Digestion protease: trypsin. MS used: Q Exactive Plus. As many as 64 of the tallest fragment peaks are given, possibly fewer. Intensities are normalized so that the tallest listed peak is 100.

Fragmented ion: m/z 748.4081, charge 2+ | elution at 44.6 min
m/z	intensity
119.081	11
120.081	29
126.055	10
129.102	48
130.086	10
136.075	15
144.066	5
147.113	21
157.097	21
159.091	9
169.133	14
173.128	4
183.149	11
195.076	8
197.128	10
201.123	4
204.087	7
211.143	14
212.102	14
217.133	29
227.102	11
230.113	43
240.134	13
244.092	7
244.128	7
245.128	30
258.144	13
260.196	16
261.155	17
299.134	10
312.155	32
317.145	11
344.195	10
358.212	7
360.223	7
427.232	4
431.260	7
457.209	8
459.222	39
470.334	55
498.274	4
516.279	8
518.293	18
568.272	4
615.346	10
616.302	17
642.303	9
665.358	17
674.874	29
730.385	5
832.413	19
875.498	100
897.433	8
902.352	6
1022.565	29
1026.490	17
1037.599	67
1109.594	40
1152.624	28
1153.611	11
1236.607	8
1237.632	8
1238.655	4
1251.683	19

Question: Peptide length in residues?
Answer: A total of 13 residues.

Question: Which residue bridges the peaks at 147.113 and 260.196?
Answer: Difference 113.083, in line with leucine or isoleucine (L/I) (residue mass 113.084).

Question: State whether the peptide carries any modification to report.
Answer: No.

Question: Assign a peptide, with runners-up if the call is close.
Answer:
#1 FPVDPNNLEPLIK (prob. 0.99)

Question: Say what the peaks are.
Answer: immonium F = 120.081 | y1-H2O = 129.102 | y1-NH3 = 130.086 | y1 = 147.113 | a2 = 217.133 | b2 = 245.128 | y2 = 260.196 | internal PVD = 312.155 | b3 = 344.195 | b4 = 459.222 | y4 = 470.334 | internal PNNLE = 568.272 | y12^2+ = 674.874 | b9 = 1026.490 | y9 = 1037.599 | y10 = 1152.624 | y11 = 1251.683

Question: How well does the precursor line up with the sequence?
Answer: -4.4 ppm, based on a calculated m/z of 748.4114.

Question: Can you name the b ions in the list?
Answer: b2, b3, b4 and b9.

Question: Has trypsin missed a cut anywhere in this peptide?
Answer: No site was missed.